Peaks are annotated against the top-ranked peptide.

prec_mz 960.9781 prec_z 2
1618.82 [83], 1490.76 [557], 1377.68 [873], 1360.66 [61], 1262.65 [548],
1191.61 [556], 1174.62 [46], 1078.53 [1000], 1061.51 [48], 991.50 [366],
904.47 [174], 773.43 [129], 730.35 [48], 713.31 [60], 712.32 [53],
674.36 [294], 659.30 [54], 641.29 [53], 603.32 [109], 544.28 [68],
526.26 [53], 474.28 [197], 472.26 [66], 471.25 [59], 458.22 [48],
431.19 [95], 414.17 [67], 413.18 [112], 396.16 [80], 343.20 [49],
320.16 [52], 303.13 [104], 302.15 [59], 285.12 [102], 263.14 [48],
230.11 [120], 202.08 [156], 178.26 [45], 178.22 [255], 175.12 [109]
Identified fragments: y1 (175.12), b2 (202.08), int TQ (230.11), b3-H2O (285.12), b3 (303.13), int TQL (343.20), b4-H2O (413.18), b4-NH3 (414.17), b4 (431.19), y4 (474.28), b5-H2O (526.26), b5 (544.28), y5 (603.32), b6-H2O (641.29), b6 (659.30), y6 (674.36), b7-H2O (712.32), b7-NH3 (713.31), b7 (730.35), y7 (773.43), y8 (904.47), y9 (991.50), y10-NH3 (1061.51), y10 (1078.53), y11 (1191.61), y12 (1262.65), y13-NH3 (1360.66), y13 (1377.68), y14 (1490.76), y15 (1618.82)
Ranked matches:
  SNTQLDALSSMVAEGNKR: 0.99
Elemental formula: C77H133N25O30S; Theoretical neutral mass: 1919.9371 Da; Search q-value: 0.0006; Neutral mass: 1919.942 Da; Residues the ladder does not order: S1-N2, G15-K17

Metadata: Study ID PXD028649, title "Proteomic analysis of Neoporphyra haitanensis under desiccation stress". Source species: Pyropia haitanensis. Sample conditions: material: thalli; treatment: hydrated (control). Protease used: trypsin. The mass spectrometer used was Orbitrap Fusion Lumos, with HCD as the fragmentation method.